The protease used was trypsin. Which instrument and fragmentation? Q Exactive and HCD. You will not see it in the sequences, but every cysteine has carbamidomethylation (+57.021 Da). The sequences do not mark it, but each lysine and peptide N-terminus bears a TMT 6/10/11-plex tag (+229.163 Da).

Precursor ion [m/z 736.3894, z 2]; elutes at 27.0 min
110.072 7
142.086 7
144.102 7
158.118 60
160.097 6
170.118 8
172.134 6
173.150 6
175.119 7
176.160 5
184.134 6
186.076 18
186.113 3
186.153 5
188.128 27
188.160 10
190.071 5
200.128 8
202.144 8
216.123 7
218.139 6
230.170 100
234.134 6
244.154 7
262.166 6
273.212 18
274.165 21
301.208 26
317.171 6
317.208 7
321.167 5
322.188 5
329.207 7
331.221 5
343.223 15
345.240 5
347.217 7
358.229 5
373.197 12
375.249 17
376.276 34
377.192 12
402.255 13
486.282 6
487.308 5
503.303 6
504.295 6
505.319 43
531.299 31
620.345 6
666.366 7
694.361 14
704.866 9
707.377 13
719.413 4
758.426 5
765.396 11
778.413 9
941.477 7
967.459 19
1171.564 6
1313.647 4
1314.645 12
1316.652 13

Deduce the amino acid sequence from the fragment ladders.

In neutral form, the 2+ precursor at m/z 736.3894 has a mass of 1470.764 Da.

We read the y series from the C-terminus, starting from water plus a proton (19.018):
y1 376.276: +357.258 = K(+229.16)
y2 505.319: +129.043 = a mass that would fit E
y3 620.345: +115.026 = D
y4 707.377: +87.032 = S
y5 778.413: +71.036 = A
y6 941.477: +163.064 = Y
y8 1171.564: +230.087 = a gap that fits E + T (order open)
Gap between the last y ion and the whole peptide (MH+): 300.21 = A with the terminal +229.16

b ladder, starting at 1.007 for a proton, read from the N-terminus:
b1 301.208: +300.201 = A with the terminal +229.16
b2 402.255: +101.047 = T
b3 531.299: +129.044 = E
b4 694.361: +163.062 = Y
b5 765.396: +71.035 = A
b7 967.459: +202.063 = a gap that fits A + M, or D + S (order open)
The last b ion falls 486.30 short of MH+ minus water, which corresponds to a gap that fits E + K(+229.16) (order open)

Together the steps give ATEYASD{129.043}K, with each open stretch written as its mass.

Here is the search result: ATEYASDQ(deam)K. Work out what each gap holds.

The gap of 129.043 is Q(deam), calculated 129.043.
The whole peptide comes to 1470.761 Da, against 1470.764 measured.

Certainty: 99%
Annotation: {"tag ion": 230.17, "a1": 273.21, "b1": 301.21, "y1": 376.28, "b2": 402.26, "y2-H2O": 487.31, "a3": 503.30, "y2": 505.32, "b3": 531.30, "y3": 620.35, "a4": 666.37, "b4": 694.36, "y4": 707.38, "b5": 765.40, "y5": 778.41, "y6": 941.48, "b7": 967.46, "y8": 1171.56}